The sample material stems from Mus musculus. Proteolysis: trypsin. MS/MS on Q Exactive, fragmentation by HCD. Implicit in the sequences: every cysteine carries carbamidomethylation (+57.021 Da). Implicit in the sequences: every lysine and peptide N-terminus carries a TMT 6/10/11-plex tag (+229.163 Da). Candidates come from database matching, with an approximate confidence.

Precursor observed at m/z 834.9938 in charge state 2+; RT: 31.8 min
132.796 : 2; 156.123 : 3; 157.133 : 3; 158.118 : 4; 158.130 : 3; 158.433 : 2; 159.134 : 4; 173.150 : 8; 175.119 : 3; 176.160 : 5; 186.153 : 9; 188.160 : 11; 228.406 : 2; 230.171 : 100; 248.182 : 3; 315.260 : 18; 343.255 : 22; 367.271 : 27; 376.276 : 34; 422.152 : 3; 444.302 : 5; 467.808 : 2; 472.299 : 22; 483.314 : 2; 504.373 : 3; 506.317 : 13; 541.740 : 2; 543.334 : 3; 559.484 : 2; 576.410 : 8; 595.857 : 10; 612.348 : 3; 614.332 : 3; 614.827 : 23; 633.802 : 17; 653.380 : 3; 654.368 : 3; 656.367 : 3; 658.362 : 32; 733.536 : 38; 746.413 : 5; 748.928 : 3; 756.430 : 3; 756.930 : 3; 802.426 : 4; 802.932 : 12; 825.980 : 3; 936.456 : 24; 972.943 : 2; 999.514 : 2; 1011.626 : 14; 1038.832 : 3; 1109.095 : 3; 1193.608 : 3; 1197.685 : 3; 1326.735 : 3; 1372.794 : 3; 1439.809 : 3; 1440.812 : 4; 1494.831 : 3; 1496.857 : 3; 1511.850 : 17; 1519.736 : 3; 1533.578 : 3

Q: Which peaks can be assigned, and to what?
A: y1 (376.276), y2 (733.536), y4 (1011.626), y4^2 (506.317), y6 (1197.685), y7 (1326.735), b1 (343.255), b2 (472.299), b3 (543.334), b4 (658.362), b6 (936.456), a1 (315.260), a2 (444.302), intact tag (230.171)

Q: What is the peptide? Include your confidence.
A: {"LEADYDKK": "98%"}

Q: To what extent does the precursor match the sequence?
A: The calculated m/z is 834.9924, so the error is +1.7 ppm.

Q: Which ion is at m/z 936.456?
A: For m/z 936.456, the assignment is b6: the first 6 residues (LEADYD), charge 1+.

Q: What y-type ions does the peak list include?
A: y1, y2, y4, y6 and y7.